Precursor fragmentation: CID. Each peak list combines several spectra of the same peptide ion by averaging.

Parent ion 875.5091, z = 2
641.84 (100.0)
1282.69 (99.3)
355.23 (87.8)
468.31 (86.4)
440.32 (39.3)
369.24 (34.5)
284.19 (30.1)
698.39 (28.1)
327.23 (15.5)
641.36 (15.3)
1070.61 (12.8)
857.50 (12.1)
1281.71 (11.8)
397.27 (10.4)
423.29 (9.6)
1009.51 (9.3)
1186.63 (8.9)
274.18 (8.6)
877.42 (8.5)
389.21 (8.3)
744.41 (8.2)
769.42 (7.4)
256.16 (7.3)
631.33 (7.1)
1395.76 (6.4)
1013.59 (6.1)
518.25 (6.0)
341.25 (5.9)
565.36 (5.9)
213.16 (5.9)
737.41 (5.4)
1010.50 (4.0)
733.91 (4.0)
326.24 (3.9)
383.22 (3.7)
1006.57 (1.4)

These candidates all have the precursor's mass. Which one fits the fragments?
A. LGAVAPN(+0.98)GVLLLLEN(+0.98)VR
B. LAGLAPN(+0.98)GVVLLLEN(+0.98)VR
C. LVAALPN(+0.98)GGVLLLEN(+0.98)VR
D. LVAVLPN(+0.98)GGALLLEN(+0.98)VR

Which one? C, LVAALPN(+0.98)GGVLLLEN(+0.98)VR.

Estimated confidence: 99%
Identified fragments: [(213.16, "b2"), (256.16, "internal AAL"), (274.18, "y2"), (284.19, "b3"), (326.24, "internal VLL"), (327.23, "a4"), (355.23, "b4"), (389.21, "y3"), (440.32, "a5"), (468.31, "b5"), (518.25, "y4"), (565.36, "b6"), (631.33, "y5"), (641.84, "y12^2"), (698.39, "y13^2"), (733.91, "y14^2"), (737.41, "b8"), (744.41, "y6"), (769.42, "y15^2"), (857.50, "y7"), (1006.57, "b11"), (1013.59, "y9"), (1070.61, "y10"), (1282.69, "y12"), (1395.76, "y13")]